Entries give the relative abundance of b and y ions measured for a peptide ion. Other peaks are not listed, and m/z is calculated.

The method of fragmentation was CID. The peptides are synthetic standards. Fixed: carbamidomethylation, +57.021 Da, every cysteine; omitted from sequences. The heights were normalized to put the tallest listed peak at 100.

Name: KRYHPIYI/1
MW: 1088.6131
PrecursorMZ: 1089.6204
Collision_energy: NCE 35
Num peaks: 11
295.165 1 y2
408.249 1 y3
448.267 1 b3
505.302 53 y4
585.326 8 b4
642.361 1 y5
682.378 3 b5
795.462 21 b6
805.424 1 y6
958.526 100 b7
961.525 1 y7

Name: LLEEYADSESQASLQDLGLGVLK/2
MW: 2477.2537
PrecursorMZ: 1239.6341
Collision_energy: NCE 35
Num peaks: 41
356.218 1 b3
359.265 1 y3
416.287 13 y4
485.261 3 b4
529.371 10 y5
586.392 43 y6
607.361 1 y12++
648.324 6 b5
671.390 1 y13++
699.476 23 y7
714.906 1 y14++
719.361 7 b6
779.428 1 y15++
814.503 43 y8
834.388 15 b7
915.976 1 y18++
921.420 10 b8
942.562 45 y9
997.507 6 y19++
1050.463 20 b9
1055.646 40 y10
1062.029 7 y20++
1126.550 6 y21++
1137.495 12 b10
1142.678 100 y11
1213.715 72 y12
1265.553 13 b11
1336.590 45 b12
1341.774 25 y13
1423.622 14 b13
1428.806 67 y14
1536.706 15 b14
1557.848 17 y15
1644.880 28 y16
1664.765 15 b15
1759.907 21 y17
1779.792 11 b16
1830.944 15 y18
1892.876 19 b17
1949.897 3 b18
1994.008 4 y19

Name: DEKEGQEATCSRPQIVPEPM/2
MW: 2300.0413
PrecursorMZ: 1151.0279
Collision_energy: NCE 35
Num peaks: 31
373.172 1 b3
376.154 1 y3
473.206 18 y4
502.214 5 b4
559.236 1 b5
572.275 13 y5
577.305 1 y10++
618.246 1 b11++
657.321 2 y11++
685.359 1 y6
687.294 4 b6
696.296 1 b12++
743.363 3 y13++
807.884 2 y14++
808.852 5 b14++
813.417 1 y7
816.337 5 b7
865.394 13 b15++
887.374 12 b8
900.424 2 y16++
910.470 9 y8
914.928 53 b16++
963.455 7 b17++
964.946 3 y17++
988.422 5 b9
1027.976 100 b18++
1028.993 43 y18++
1066.571 10 y9
1076.502 8 b19++
1093.514 79 y19++
1153.603 1 y10

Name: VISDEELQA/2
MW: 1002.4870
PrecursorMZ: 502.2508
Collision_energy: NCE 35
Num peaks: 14
213.160 18 b2
218.114 33 y2
300.192 17 b3
331.198 40 y3
415.219 16 b4
460.240 33 y4
544.261 36 b5
589.283 6 y5
673.304 100 b6
704.310 6 y6
786.388 98 b7
791.342 30 y7
904.426 1 y8
914.447 49 b8

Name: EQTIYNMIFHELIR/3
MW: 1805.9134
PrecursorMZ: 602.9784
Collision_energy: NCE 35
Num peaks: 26
175.119 1 y1
201.147 1 y3++
258.108 1 b2
288.203 1 y2
334.198 1 y5++
359.156 1 b3
401.287 1 y3
407.732 2 y6++
464.274 4 y7++
472.240 3 b4
529.794 5 y8++
586.816 15 y9++
635.304 1 b5
639.303 1 b10++
668.348 100 y10++
703.824 1 b11++
724.890 9 y11++
749.346 1 b6
760.366 1 b12++
775.413 22 y12++
814.457 1 y6
839.443 1 y13++
880.387 1 b7
927.541 1 y7
993.471 1 b8
1058.582 1 y8

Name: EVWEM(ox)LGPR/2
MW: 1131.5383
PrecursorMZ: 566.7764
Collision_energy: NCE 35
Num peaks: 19
175.119 3 y1
229.118 5 b2
272.172 40 y2
295.160 1 y5++
329.193 83 y3
359.681 2 y6++
415.198 3 b3
442.277 31 y4
452.721 100 y7++
502.255 2 y8++
544.240 5 b4
589.313 30 y5
691.276 4 b5
718.355 35 y6
804.360 12 b6
861.381 13 b7
904.435 35 y7
958.434 1 b8
1003.503 1 y8

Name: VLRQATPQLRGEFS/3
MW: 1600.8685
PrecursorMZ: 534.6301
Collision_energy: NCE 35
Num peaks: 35
185.134 1 b3++
213.160 1 b2
249.163 1 b4++
253.118 10 y2
284.682 1 b5++
298.145 1 y5++
335.206 17 b6++
354.687 1 y6++
369.261 1 b3
382.161 1 y3
383.732 2 b7++
439.182 13 y4
447.761 7 b8++
467.243 93 y8++
497.319 1 b4
504.303 3 b9++
517.767 4 y9++
553.285 1 y10++
568.357 3 b5
582.354 9 b10++
595.283 5 y5
610.865 2 b11++
617.315 1 y11++
669.404 39 b6
675.386 32 b12++
695.365 6 y12++
708.367 8 y6
748.920 100 b13++
751.907 2 y13++
766.457 1 b7
836.426 3 y7
894.516 1 b8
933.479 17 y8
1034.526 1 y9
1105.564 1 y10

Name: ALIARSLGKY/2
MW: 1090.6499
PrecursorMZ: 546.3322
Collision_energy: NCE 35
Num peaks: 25
182.081 13 y1
185.128 25 b2
263.179 1 b5++
284.160 1 y5++
298.213 13 b3
310.176 17 y2
362.211 1 y6++
363.237 1 b7++
367.198 25 y3
369.250 5 b4
397.730 6 y7++
454.272 100 y8++
455.795 39 b9++
480.282 6 y4
510.814 19 y9++
525.351 27 b5
567.314 8 y5
612.383 8 b6
723.415 16 y6
725.467 91 b7
782.488 73 b8
794.452 51 y7
907.536 47 y8
910.583 28 b9
1020.620 1 y9

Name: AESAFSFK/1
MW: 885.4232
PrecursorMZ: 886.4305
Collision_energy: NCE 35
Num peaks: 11
288.119 13 b3
294.181 9 y2
359.156 6 b4
381.213 43 y3
506.225 7 b5
528.282 37 y4
593.257 14 b6
599.319 18 y5
686.351 100 y6
740.325 8 b7
815.393 4 y7

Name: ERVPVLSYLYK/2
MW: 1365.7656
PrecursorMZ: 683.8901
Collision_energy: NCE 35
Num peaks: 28
286.151 6 b2
291.174 1 b5++
310.176 27 y2
337.181 1 y5++
385.219 4 b3
391.232 3 b7++
423.260 10 y3
443.258 1 y7++
472.764 8 b8++
482.272 1 b4
491.784 2 y8++
529.306 8 b9++
541.318 1 y9++
581.341 8 b5
586.324 9 y4
610.837 3 b10++
619.369 100 y10++
673.356 14 y5
694.425 12 b6
781.457 14 b7
786.440 8 y6
885.508 1 y7
944.520 40 b8
982.561 16 y8
1057.604 83 b9
1081.629 13 y9
1220.667 38 b10
1237.730 1 y10

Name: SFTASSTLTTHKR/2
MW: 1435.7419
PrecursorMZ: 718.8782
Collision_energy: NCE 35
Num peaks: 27
235.108 9 b2
303.214 8 y2
336.155 11 b3
378.230 2 y6++
407.193 11 b4
440.273 30 y3
472.270 14 y8++
494.225 8 b5
515.786 14 y9++
541.320 43 y4
551.304 32 y10++
567.775 2 b11++
581.257 10 b6
601.828 100 y11++
642.368 72 y5
675.362 46 y12++
682.304 19 b7
755.452 37 y6
856.500 55 y7
896.436 3 b9
943.532 76 y8
997.484 3 b10
1030.564 76 y9
1101.601 25 y10
1134.543 10 b11
1202.649 27 y11
1262.638 35 b12

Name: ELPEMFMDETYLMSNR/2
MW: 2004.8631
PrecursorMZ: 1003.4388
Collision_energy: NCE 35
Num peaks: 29
289.162 1 y2
340.187 1 b3
376.194 7 y3
469.229 2 b4
507.234 11 y4
507.240 11 y8++
600.270 2 b5
620.318 11 y5
747.338 4 b6
783.382 10 y6
878.379 5 b7
882.375 100 y14++
884.429 7 y7
938.918 1 y15++
993.406 1 b8
1013.472 6 y8
1122.448 2 b9
1128.499 12 y9
1223.496 4 b10
1259.539 13 y10
1386.559 3 b11
1406.608 11 y11
1499.643 6 b12
1537.648 5 y12
1630.684 5 b13
1666.691 1 y13
1717.716 1 b14
1763.744 2 y14
1831.759 1 b15

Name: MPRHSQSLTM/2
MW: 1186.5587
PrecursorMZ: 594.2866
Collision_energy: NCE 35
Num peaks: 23
229.101 1 b2
251.106 21 y2
305.150 1 b5++
364.190 2 y3
369.179 4 b6++
385.202 6 b3
412.695 20 b7++
451.222 17 y4
469.237 70 b8++
480.240 3 y8++
519.761 100 b9++
522.261 10 b4
528.766 19 y9++
579.281 4 y5
609.293 6 b5
666.313 3 y6
737.351 21 b6
803.372 10 y7
824.383 7 b7
937.467 35 b8
959.473 2 y8
1038.515 2 b9
1056.526 3 y9

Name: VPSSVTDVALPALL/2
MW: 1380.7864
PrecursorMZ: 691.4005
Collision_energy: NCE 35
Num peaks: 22
197.128 1 b2
245.186 5 y2
284.160 1 b3
316.223 1 y3
371.193 1 b4
413.276 71 y4
470.261 1 b5
526.360 13 y5
571.309 2 b6
597.397 9 y6
686.336 1 b7
696.465 1 y7
785.404 8 b8
811.492 1 y8
856.441 12 b9
912.540 1 y9
969.525 100 b10
1011.608 1 y10
1066.578 1 b11
1098.641 1 y11
1137.615 23 b12
1250.699 2 b13